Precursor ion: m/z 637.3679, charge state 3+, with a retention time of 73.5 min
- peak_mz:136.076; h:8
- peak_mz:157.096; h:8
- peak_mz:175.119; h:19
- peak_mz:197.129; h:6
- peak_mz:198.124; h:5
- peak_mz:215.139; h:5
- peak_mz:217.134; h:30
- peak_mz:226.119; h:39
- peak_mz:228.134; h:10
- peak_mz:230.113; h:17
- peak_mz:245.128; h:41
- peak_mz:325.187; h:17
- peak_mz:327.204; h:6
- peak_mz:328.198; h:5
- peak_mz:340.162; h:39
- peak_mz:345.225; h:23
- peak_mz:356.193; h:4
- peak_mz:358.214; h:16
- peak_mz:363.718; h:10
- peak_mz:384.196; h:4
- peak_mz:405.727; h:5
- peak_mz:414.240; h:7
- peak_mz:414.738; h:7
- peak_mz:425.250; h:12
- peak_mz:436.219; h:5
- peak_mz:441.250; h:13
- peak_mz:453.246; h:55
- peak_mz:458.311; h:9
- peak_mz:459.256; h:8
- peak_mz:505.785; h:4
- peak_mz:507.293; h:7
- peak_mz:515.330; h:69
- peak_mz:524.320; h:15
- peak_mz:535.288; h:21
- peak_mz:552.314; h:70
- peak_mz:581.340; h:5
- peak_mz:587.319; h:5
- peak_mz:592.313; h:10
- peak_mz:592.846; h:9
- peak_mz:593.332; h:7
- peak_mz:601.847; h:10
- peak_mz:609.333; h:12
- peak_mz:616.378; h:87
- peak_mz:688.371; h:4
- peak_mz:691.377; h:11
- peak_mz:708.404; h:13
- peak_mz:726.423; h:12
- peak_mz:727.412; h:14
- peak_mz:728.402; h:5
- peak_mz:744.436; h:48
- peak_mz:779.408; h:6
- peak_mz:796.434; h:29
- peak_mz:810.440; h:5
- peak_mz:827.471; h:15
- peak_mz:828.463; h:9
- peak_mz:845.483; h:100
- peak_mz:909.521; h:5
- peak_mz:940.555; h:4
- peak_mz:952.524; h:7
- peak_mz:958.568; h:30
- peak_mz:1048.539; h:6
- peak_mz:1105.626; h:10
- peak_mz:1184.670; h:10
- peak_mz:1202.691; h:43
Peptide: GVPQNLVPFITQTGIGLR [near certain, 99%]
Mods: none | Formula: C87H144N24O24 | Mass error: +1.7 ppm | Share of listed intensity explained: 87% | Cleavages seen: 12 of 17 | Stretches of unproven order: G1-V2, P3-L6, G16-L17
Annotation: y1+ at 175.119; y3+ at 345.225; y4+ at 458.311; y5+ at 515.330; y6+ at 616.378; y7+ at 744.436; y8+ at 845.483; y9+ at 958.568; y10+ at 1105.626; y11+ at 1202.691; y11++ at 601.847; b2+ at 157.096; b6+ at 609.333; b7+ at 708.404; b9+ at 952.524; y3-NH3+ at 328.198; y7-H2O+ at 726.423; y7-NH3+ at 727.412; y7-H2O++ at 363.718; y8-H2O+ at 827.471; y8-NH3+ at 828.463; y8-H2O++ at 414.240; y9-H2O+ at 940.555; y11-H2O+ at 1184.670; y11-H2O++ at 592.846; y11-NH3++ at 593.332; b6-NH3+ at 592.313; b7-NH3+ at 691.377; a6+ at 581.340; internal VP at 197.129; internal PQ-CO at 198.124; internal IT at 215.139; internal PF-CO at 217.134; internal PQ at 226.119; internal NL at 228.134; internal TQ at 230.113; internal PF at 245.128; internal VPQ at 325.187; internal NLV at 327.204; internal PQN at 340.162; internal QNL at 356.193; internal PFI at 358.214; internal PQNL at 453.246; internal PFIT at 459.256; internal PQNLV at 552.314; internal PFITQ at 587.319; internal PFITQT at 688.371; y8-H2O++ isotope at 414.738

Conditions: The biological source of the sample is Maribacter sp. MAR_2009_72. Protein cleavage by trypsin. The mass spectrometer used was Q Exactive HF, with HCD as the fragmentation method.